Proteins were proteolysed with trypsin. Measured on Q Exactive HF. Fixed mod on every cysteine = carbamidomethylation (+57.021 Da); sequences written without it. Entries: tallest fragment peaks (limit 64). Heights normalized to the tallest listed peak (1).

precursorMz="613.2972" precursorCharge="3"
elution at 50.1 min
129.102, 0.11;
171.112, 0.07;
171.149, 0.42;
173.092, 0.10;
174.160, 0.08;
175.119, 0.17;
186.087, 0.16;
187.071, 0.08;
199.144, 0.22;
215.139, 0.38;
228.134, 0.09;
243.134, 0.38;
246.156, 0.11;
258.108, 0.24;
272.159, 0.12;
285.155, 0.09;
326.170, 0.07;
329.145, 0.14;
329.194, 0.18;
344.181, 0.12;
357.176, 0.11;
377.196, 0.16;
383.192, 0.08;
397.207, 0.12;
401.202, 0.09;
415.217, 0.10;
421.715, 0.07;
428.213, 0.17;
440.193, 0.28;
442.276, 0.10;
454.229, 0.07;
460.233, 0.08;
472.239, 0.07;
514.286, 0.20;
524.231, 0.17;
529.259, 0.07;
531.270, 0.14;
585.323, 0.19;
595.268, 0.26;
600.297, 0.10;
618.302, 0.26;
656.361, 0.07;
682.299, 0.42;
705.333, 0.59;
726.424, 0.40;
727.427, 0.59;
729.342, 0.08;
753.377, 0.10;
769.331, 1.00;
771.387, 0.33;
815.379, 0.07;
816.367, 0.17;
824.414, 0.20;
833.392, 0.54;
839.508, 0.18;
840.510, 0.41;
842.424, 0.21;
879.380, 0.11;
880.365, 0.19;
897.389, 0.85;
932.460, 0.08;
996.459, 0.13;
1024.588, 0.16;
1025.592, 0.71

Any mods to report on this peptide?
Yes, this peptide carries oxidation on M15.

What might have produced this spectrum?
IETAVAADAVQSSAM[Oxidation]MAR
Posterior probability: 95%
Close rivals: IETAVAADAVQSSAMM[Oxidation]AR (confidence 5%)
Same sequence; the site is what is uncertain.

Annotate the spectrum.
{"int AV": 171.112, "int TA": 173.092, "y1": 175.119, "int AD": 187.071, "a2": 215.139, "int VQ": 228.134, "b2": 243.134, "y2": 246.156, "int AAD": 258.108, "int TAV": 272.159, "b3-18": 326.170, "int AADA": 329.145, "b3": 344.181, "int VAAD": 357.176, "y3": 377.196, "b4-18": 397.207, "int ETAV": 401.202, "b4": 415.217, "y8-18^2+": 440.193, "y4-64": 460.233, "b5": 514.286, "y4": 524.231, "y5-64": 531.270, "b6": 585.323, "y5": 595.268, "y6-64": 618.302, "b7": 656.361, "y6": 682.299, "y7-64": 705.333, "b8-18": 753.377, "y7": 769.331, "b8": 771.387, "b9-18": 824.414, "y8-64": 833.392, "b9": 842.424, "y8-18": 879.380, "y8-17": 880.365, "y8": 897.389, "y9-64": 932.460, "y9": 996.459}
Probably co-isolated: VVGQLGQVLGPR, charge 2, m/z 611.87; its peaks: b2 199.144, y3 329.194, y4 442.276, y7 726.424, y8 839.508, y10 1024.588